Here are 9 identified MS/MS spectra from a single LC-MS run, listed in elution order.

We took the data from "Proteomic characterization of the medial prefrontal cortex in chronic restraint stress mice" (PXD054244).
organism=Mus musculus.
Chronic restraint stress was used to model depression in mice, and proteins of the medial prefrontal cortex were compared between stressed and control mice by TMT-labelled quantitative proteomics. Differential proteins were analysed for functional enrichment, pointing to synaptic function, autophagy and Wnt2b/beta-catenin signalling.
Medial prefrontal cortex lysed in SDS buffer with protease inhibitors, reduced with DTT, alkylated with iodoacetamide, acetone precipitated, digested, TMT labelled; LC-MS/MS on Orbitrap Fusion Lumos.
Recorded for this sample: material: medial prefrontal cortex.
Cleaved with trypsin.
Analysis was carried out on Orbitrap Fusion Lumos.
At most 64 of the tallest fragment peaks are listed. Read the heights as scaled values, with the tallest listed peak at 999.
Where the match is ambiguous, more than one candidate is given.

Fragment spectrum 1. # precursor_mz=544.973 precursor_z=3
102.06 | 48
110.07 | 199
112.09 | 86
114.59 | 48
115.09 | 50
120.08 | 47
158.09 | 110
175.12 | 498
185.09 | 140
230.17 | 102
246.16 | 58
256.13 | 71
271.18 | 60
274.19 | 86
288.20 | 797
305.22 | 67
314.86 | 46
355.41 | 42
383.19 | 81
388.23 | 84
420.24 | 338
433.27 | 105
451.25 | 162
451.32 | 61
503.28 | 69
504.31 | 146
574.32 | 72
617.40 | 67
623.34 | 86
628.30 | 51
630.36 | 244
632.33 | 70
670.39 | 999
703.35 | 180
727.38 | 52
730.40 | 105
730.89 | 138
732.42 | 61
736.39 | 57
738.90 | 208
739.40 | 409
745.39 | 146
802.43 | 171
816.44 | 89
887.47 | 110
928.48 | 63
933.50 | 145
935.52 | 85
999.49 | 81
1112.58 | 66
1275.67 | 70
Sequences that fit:
* [TMTpro]-AGALDRDLENVR | very strong, 99%
Modifications: a TMTpro tag on the N-terminus; Chemical formula: C62[13C]7H118N20[15N]2O23; Calculated mass: 1631.8916 Da; Backbone bonds with an ion: 9 of 11; Organism: Mus musculus; Order taken from the database: A1-G2, L8-E9
Annotated peaks: 102.06 = E immonium, 112.09 = R-NH3 immonium, 158.09 = y1-NH3, 175.12 = y1, 274.19 = y2, 305.22 = whole tag, 388.23 = y3, 433.27 = b2, 451.25 = y7^2, 504.31 = b3, 617.40 = b4, 623.34 = b9^2, 630.36 = y5, 727.38 = y6-H2O, 732.42 = b5, 745.39 = y6, 999.49 = y8-NH3, 1112.58 = y9-NH3

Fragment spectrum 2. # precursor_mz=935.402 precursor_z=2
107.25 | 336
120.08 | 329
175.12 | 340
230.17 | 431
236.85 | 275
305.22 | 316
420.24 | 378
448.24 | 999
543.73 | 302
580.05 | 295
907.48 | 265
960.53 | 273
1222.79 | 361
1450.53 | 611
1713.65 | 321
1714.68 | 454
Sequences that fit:
* [TMTpro]-DQYC[Carbamidomethyl]FEC[Carbamidomethyl]DC[Carbamidomethyl]IR | strong, 90%
Modifications: a TMTpro tag on the N-terminus, carbamidomethylation on C4, carbamidomethylation on C7 and carbamidomethylation on C9; Chemical formula: C71[13C]7H117N19[15N]2O26S3; Calculated mass: 1868.7816 Da; Backbone bonds with an ion: 3 of 10; Organism: Mus musculus; Order taken from the database: Q2-D8, C9-I10
Annotated peaks: 120.08 = F immonium, 175.12 = y1, 305.22 = whole tag, 420.24 = b1, 448.24 = y3, 1450.53 = y10

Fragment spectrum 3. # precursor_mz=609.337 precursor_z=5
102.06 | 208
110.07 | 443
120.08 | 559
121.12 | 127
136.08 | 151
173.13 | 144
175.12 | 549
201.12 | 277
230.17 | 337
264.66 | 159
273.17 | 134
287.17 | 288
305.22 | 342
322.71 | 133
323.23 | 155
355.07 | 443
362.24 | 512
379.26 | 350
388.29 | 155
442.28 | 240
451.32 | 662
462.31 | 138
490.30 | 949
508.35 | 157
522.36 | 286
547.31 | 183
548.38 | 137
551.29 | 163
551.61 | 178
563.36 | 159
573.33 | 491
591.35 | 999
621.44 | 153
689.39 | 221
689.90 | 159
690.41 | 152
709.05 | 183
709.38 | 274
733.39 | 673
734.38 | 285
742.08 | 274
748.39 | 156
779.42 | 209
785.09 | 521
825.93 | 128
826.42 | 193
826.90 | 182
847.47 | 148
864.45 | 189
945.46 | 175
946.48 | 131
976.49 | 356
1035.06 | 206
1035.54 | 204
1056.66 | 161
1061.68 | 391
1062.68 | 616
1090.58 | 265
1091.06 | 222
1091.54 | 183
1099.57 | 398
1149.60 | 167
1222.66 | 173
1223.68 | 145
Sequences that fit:
* [TMTpro]-GQTVEVLERPHDK[TMTpro]PDWC[Carbamidomethyl]LVR | very strong, 99%
Modifications: a TMTpro tag on the N-terminus, a TMTpro tag on K13 and carbamidomethylation on C17; Chemical formula: C122[13C]14H218N34[15N]4O38S; Calculated mass: 3041.6366 Da; Backbone bonds with an ion: 11 of 19; Organism: Mus musculus; Order taken from the database: L7-D12, P14-D15, C17-V19
Annotated peaks: 102.06 = E immonium, 110.07 = H immonium, 175.12 = y1, 305.22 = whole tag, 362.24 = b1, 462.31 = a2, 490.30 = b2, 547.31 = y4, 573.33 = b3-H2O, 591.35 = b3, 689.39 = y8^2, 690.41 = b4, 709.05 = y14^3, 709.38 = y14^3 isotope, 733.39 = y5, 742.08 = y15^3, 785.09 = y16^3, 945.46 = y7

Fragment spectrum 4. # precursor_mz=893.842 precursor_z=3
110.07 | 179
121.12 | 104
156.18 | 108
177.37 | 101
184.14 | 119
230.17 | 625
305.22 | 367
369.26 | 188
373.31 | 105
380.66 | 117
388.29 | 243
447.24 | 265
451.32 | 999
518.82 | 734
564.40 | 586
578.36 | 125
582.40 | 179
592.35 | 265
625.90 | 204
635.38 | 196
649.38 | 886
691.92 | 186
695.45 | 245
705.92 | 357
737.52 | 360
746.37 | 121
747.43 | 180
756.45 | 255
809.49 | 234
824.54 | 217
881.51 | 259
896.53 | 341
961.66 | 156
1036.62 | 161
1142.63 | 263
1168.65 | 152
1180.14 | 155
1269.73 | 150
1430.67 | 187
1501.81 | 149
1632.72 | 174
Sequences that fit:
* [TMTpro]-K[TMTpro]SPDFNLTGSQSNMLK[TMTpro] | very strong, 99%
Modifications: a TMTpro tag on the N-terminus, a TMTpro tag on K1 and a TMTpro tag on K16; Chemical formula: C99[13C]21H198N24[15N]6O35S; Calculated mass: 2678.4883 Da; Backbone bonds with an ion: 12 of 15; Organism: Mus musculus; Order taken from the database: P3-D4, G9-Q11
Annotated peaks: 305.22 = whole tag, 369.26 = b1^2, 451.32 = y1, 518.82 = b4^2, 564.40 = y2, 592.35 = b5^2, 649.38 = b6^2, 695.45 = y3, 705.92 = b7^2, 737.52 = b1, 747.43 = b8-H2O^2, 756.45 = b8^2, 809.49 = y4, 824.54 = b2, 896.53 = y5, 1036.62 = b4, 1168.65 = y8

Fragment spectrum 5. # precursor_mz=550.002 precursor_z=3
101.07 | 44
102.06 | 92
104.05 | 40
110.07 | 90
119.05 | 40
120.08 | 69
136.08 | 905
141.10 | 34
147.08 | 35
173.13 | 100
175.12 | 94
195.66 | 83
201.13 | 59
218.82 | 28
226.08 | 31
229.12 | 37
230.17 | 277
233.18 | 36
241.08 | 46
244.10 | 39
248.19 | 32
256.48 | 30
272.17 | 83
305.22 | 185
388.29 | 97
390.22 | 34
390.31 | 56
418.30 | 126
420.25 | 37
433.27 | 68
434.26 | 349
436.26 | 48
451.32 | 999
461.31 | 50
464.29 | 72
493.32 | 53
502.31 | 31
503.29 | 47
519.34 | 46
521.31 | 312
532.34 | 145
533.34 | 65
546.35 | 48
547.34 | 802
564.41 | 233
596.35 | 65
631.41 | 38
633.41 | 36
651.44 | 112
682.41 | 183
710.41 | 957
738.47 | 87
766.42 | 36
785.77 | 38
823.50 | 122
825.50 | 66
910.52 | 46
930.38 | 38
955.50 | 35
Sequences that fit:
* [TMTpro]-ELYLSSSLK[TMTpro] | very strong, 99%
Modifications: a TMTpro tag on the N-terminus and a TMTpro tag on K9; Chemical formula: C63[13C]14H128N12[15N]4O22; Calculated mass: 1646.9740 Da; Backbone bonds with an ion: 8 of 8; Organism: Mus musculus; Order taken from the database: none
Annotated peaks: 102.06 = E immonium, 136.08 = Y immonium, 173.13 = int. LS-CO, 201.13 = int. LS, 305.22 = whole tag, 434.26 = b1, 451.32 = y1, 547.34 = b2, 564.41 = y2, 651.44 = y3, 682.41 = a3, 710.41 = b3, 738.47 = y4, 823.50 = b4, 825.50 = y5, 910.52 = b5

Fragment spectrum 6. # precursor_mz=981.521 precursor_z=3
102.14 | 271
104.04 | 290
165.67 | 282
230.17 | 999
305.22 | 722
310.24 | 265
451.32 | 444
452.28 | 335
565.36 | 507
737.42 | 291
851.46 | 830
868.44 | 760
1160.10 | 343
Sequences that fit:
* [TMTpro]-FGTEELFK[TMTpro]DEATDGGGDNK[TMTpro] | strong, 90%
Modifications: a TMTpro tag on the N-terminus, a TMTpro tag on K8 and a TMTpro tag on K19; Chemical formula: C110[13C]21H203N25[15N]6O44; Calculated mass: 2941.5127 Da; Backbone bonds with an ion: 6 of 18; Organism: Mus musculus; Order taken from the database: G2-E5, L6-D13, G16-D17
Annotated peaks: 305.22 = whole tag, 451.32 = y1, 452.28 = b1, 565.36 = y2, 737.42 = y4, 851.46 = y6, 868.44 = b5

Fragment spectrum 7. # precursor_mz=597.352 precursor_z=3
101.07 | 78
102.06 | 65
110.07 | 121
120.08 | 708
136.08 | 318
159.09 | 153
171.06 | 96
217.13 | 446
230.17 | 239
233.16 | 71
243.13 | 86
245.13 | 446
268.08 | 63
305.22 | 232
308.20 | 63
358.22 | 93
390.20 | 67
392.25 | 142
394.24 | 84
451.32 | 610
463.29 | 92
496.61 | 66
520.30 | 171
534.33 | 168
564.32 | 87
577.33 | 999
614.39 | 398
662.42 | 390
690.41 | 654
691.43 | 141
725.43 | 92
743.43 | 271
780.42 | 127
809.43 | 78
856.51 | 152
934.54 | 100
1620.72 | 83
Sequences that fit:
* [TMTpro]-SQGIPFLEYK[TMTpro] | very strong, 99%
Modifications: a TMTpro tag on the N-terminus and a TMTpro tag on K10; Chemical formula: C72[13C]14H134N14[15N]4O22; Calculated mass: 1789.0271 Da; Backbone bonds with an ion: 8 of 9; Organism: Mus musculus; Order taken from the database: P5-F6
Annotated peaks: 101.07 = Q immonium, 102.06 = E immonium, 120.08 = F immonium, 136.08 = Y immonium, 217.13 = int. PF-CO, 243.13 = int. LE, 245.13 = int. PF, 305.22 = whole tag, 358.22 = int. IPF, 392.25 = b1, 451.32 = y1, 520.30 = b2, 577.33 = b3, 614.39 = y2, 662.42 = a4, 690.41 = b4, 725.43 = y3-H2O, 743.43 = y3, 856.51 = y4, 934.54 = b6

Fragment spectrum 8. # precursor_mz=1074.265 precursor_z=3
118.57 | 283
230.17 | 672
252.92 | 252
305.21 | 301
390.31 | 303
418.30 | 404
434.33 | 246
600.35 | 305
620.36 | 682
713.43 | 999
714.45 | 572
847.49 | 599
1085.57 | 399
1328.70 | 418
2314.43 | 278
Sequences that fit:
* [TMTpro]-LSDINIASLDK[TMTpro]DLEEQDLGLTGPR | strong, 90%
Modifications: a TMTpro tag on the N-terminus and a TMTpro tag on K11; Chemical formula: C127[13C]14H236N32[15N]4O48; Calculated mass: 3219.7484 Da; Backbone bonds with an ion: 6 of 23; Organism: Mus musculus; Order taken from the database: S2-D3, I4-N5, I6-E14, E15-D17, G19-R24
Annotated peaks: 305.21 = whole tag, 390.31 = a1, 418.30 = b1, 600.35 = y6, 620.36 = b3, 713.43 = y7, 847.49 = b5, 1085.57 = y10

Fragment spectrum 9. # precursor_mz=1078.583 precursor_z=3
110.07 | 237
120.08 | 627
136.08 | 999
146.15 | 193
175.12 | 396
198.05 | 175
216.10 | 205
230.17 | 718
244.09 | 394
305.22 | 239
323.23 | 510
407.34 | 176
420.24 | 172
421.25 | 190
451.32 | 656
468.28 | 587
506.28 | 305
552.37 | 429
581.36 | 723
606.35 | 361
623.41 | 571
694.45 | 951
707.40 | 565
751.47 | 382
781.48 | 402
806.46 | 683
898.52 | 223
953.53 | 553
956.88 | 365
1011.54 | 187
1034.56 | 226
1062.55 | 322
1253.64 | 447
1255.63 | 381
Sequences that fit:
* [TMTpro]-YILSGDGAGDLFIINENTGDIQATK[TMTpro] | strong, 90%
Modifications: a TMTpro tag on the N-terminus and a TMTpro tag on K25; Chemical formula: C131[13C]14H231N31[15N]4O47; Calculated mass: 3232.7113 Da; Backbone bonds with an ion: 10 of 24; Organism: Mus musculus; Order taken from the database: G5-D6, G7-D10, L11-I21
Annotated peaks: 120.08 = F immonium, 136.08 = Y immonium, 216.10 = int. NT, 244.09 = int. NE, 305.22 = whole tag, 451.32 = y1, 468.28 = b1, 552.37 = y2, 581.36 = b2, 623.41 = y3, 694.45 = b3, 751.47 = y4, 781.48 = b4, 953.53 = b6, 1253.64 = b10